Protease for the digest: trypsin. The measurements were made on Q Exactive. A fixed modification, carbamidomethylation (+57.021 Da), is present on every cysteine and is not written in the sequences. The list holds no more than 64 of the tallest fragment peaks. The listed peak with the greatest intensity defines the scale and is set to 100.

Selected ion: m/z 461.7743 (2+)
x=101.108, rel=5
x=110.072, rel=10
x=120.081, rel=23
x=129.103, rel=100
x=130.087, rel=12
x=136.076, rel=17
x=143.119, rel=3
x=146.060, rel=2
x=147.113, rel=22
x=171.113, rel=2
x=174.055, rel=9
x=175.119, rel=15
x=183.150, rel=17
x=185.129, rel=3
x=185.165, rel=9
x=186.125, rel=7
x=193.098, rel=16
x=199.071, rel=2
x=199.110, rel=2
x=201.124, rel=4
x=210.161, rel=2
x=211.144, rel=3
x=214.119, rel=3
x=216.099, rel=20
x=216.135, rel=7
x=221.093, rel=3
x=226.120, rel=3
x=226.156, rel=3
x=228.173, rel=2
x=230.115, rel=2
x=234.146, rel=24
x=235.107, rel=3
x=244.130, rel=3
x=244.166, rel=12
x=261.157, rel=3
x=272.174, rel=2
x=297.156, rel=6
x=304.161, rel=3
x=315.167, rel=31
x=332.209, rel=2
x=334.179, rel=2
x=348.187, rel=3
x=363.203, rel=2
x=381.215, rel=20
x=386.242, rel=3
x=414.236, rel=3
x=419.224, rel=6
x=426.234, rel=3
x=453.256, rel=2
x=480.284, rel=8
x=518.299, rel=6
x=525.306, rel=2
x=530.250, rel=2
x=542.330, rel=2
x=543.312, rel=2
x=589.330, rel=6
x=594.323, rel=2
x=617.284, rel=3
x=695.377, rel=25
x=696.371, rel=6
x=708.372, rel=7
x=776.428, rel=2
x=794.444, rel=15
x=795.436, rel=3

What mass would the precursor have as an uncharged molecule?
A neutral mass of 921.534 Da follows from (m/z − 1.00728) × 2.

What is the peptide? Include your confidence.
KVTNVFSK
Confidence: 0.90

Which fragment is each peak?
y1 (147.113), y2 (234.146), y3 (381.215), y4 (480.284), y5 (594.323), y6 (695.377), y6++ (348.187), y7 (794.444), b2 (228.173), b5 (542.330), b7 (776.428), y1-H2O (129.103), y1-NH3 (130.087), y2-H2O (216.135), y3-H2O (363.203), b2-H2O (210.161), b2-NH3 (211.144), b4-NH3 (426.234), b5-NH3 (525.306), a1 (101.108), p-NH3++ (453.256), int VTN-H2O (297.156), int VTN (315.167), int VFS (334.179), int VTNV (414.236), imm. F (120.081)

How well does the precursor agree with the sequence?
Since the calculated m/z is 461.7715, the error works out to +6.2 ppm.

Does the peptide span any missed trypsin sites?
Missed cleavages: 1; C-terminal to K1.

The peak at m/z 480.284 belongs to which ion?
The signal at m/z 480.284 corresponds to y4, namely the last 4 residues (VFSK), charge 1+.